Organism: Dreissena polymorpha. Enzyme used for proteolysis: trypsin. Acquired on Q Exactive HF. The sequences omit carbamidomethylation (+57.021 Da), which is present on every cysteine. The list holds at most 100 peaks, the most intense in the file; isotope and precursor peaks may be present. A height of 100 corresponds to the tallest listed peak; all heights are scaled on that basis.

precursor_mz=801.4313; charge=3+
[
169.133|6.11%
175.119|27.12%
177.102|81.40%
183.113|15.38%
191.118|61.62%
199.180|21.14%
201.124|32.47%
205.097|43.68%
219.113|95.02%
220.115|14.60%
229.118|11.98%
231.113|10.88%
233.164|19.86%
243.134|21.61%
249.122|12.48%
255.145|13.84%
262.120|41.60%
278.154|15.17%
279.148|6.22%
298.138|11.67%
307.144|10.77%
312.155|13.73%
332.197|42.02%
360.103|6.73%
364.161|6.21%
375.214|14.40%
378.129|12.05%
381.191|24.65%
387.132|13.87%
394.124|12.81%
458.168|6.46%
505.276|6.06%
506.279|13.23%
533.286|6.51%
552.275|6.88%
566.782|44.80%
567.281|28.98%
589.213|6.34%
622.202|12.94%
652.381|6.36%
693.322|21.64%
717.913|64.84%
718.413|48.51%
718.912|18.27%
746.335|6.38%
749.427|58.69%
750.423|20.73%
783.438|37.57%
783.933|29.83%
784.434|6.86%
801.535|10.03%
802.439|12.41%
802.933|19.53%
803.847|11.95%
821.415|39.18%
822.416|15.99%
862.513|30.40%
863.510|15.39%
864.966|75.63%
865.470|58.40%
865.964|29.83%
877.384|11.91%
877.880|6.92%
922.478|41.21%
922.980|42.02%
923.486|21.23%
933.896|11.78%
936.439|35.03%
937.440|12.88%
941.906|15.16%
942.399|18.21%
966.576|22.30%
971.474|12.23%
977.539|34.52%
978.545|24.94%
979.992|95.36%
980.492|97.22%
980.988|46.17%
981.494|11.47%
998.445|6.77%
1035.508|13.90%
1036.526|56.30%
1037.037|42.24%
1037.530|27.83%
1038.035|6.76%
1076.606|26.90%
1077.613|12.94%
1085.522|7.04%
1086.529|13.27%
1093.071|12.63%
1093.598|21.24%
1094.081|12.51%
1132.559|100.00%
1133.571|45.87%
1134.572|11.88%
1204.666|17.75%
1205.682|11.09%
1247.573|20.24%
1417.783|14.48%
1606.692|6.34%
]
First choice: EVSAFKEFFIQVDLPYKVSR
ID confidence: very high
PTMs: none | Theoretical neutral mass: 2401.2682 Da | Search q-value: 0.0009 | Precursor neutral mass: 2401.272 Da | Order not fixed by the main ion series: E1-V2, S3-F9, Y16-S19
Matched peaks: y(6) = 749.427; y(8) = 977.539; a(2) = 201.124; y(7) = 862.513; y(1) = 175.119; y(9) = 1076.606; y(8) iso1 = 978.545; y(10) = 1204.666; y(7) iso1 = 863.510; y(6)++ = 375.214; y(9) iso1 = 1077.613; b(2) = 229.118; b(3)-H2O = 298.138; b(9) = 1085.522; y(5) = 652.381
Further peaks fit a co-eluting peptide: GFGFIEFDDEDPVDKCNLMR (3+), giving b(2) = 205.097; b(3) = 262.120; y(4) = 533.286; y(6) = 821.415; y(7) = 936.439; y(8) = 1035.508; y(9) = 1132.559